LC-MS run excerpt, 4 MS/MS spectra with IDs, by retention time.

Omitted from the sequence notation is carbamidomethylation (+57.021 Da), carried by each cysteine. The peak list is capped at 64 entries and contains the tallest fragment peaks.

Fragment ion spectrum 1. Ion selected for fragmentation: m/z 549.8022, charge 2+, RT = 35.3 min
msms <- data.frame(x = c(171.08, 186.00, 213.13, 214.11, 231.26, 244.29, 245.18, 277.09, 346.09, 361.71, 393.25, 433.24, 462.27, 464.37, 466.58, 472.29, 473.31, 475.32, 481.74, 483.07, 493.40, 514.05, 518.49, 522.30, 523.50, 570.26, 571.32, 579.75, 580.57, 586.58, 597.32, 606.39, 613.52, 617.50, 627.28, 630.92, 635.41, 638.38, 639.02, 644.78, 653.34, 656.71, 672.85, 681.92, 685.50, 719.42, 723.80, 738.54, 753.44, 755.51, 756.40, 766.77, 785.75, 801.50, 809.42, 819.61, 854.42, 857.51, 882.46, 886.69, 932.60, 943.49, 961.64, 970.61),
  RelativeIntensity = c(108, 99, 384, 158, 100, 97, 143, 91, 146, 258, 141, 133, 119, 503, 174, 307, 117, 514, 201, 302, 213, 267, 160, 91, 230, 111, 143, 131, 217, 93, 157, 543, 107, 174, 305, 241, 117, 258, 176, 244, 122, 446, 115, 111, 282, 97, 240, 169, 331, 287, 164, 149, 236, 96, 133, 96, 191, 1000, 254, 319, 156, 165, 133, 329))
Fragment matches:
m/z 213.13: y2
m/z 627.28: y6
m/z 857.51: y8
m/z 970.61: y9
m/z 472.29: b4
m/z 571.32: b5
m/z 755.51: b7
m/z 886.69: b8
m/z 943.49: b9
m/z 738.54: b7-NH3 or y7-H2O
m/z 473.31: b4 isotope
Likeliest peptide: KITEVALMGH
Assignment confidence: confident
Calculated monoisotopic mass: 1097.5903 Da
Measured neutral mass: 1097.590 Da

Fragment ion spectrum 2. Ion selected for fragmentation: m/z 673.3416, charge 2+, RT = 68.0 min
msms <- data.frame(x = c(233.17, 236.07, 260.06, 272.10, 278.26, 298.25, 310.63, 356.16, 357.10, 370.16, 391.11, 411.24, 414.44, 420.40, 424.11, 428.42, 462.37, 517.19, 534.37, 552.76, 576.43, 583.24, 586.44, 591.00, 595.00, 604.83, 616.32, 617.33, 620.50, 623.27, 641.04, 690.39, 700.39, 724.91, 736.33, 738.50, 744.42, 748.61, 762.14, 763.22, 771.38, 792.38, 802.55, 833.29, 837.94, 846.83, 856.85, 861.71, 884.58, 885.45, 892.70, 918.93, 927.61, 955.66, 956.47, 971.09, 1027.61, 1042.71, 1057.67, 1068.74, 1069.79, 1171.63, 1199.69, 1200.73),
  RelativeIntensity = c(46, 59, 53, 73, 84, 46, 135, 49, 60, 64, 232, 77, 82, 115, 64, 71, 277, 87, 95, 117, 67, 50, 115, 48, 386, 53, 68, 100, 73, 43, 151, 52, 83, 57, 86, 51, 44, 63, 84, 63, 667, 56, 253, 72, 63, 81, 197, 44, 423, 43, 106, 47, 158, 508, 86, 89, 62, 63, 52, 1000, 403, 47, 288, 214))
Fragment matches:
m/z 278.26: y2
m/z 391.11: y3
m/z 462.37: y4
m/z 690.39: y6
m/z 846.83: y7
m/z 595.00: y10 2+
m/z 272.10: b2
m/z 771.38: b6
m/z 884.58: b7
m/z 955.66: b8
m/z 1068.74: b9
m/z 1199.69: b10
m/z 1057.67: y9-NH3
m/z 927.61: a8
m/z 885.45: b7 isotope
m/z 956.47: b8 isotope
m/z 1069.79: b9 isotope
m/z 1200.73: b10 isotope
Likeliest peptide: (fo)-ENLDRDIALMK
Assignment confidence: fairly confident
Calculated monoisotopic mass: 1344.6708 Da
Measured neutral mass: 1344.669 Da

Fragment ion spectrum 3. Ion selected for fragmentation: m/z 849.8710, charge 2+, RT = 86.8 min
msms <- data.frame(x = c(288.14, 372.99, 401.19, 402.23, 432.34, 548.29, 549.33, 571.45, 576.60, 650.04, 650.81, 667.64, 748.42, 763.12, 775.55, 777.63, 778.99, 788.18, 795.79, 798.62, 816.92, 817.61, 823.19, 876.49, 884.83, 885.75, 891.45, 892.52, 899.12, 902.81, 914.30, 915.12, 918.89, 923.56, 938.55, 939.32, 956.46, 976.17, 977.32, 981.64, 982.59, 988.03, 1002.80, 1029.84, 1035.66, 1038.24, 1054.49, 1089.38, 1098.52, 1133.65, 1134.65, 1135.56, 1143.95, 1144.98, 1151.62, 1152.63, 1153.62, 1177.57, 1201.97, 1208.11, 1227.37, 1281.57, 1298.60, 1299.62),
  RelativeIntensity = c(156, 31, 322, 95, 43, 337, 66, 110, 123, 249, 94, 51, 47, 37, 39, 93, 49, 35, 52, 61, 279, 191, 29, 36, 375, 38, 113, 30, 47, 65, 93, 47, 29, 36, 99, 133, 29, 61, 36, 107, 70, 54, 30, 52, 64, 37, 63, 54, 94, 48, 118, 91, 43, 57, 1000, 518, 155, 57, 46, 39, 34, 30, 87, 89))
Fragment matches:
m/z 432.34: y4
m/z 891.45: y9
m/z 1151.62: y11
m/z 576.60: y11 2+
m/z 1298.60: y12
m/z 650.04: y12 2+
m/z 288.14: b2
m/z 401.19: b3
m/z 548.29: b4
m/z 1281.57: y12-NH3
m/z 402.23: b3 isotope
m/z 549.33: b4 isotope
m/z 892.52: y9 isotope
m/z 1152.63: y11 isotope
m/z 1299.62: y12 isotope
Likeliest peptide: (fo)-CVLFPYGGCQGNGNK
Assignment confidence: fairly confident
Calculated monoisotopic mass: 1697.7290 Da
Measured neutral mass: 1697.727 Da

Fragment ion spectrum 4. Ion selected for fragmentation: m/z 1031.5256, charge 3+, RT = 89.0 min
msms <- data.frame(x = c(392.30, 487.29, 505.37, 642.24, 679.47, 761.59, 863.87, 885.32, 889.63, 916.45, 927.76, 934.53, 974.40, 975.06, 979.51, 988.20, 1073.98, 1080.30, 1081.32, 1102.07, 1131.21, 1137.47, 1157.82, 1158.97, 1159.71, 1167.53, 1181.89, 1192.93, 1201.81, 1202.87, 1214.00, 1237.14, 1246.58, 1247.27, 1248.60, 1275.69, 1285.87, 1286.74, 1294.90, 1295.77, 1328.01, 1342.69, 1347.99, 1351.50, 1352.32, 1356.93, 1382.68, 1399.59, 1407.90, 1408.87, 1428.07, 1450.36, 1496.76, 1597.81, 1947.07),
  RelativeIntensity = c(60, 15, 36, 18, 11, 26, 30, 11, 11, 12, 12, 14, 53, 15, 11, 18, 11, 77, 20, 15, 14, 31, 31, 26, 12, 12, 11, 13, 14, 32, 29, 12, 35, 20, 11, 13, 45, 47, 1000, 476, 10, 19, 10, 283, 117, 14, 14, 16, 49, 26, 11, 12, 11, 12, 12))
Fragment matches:
m/z 761.59: y7
m/z 1157.82: y11
m/z 1285.87: y12
m/z 974.40: y19 2+
m/z 1080.30: y21 2+
m/z 1137.47: y22 2+
m/z 1202.87: y23 2+
m/z 1246.58: y24 2+
m/z 1294.90: y25 2+
m/z 1351.50: y26 2+
m/z 1407.90: y27 2+
m/z 392.30: b3
m/z 505.37: b4
m/z 1158.97: y11 isotope
Likeliest peptide: (fo)-IHILPSMNPDGYEVAAAQGPNKPGYLVGR
Assignment confidence: fairly confident
Calculated monoisotopic mass: 3091.5549 Da
Measured neutral mass: 3091.555 Da

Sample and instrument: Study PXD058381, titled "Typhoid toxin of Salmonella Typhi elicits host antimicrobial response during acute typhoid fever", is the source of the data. Origin (species): Homo sapiens. Sample conditions: material: blood plasma, immunodepleted of 14 abundant proteins. The proteins had been digested by trypsin. MS/MS on LTQ Orbitrap Elite, fragmentation by CID. MS2 resolution: low (0.5 m/z tolerance).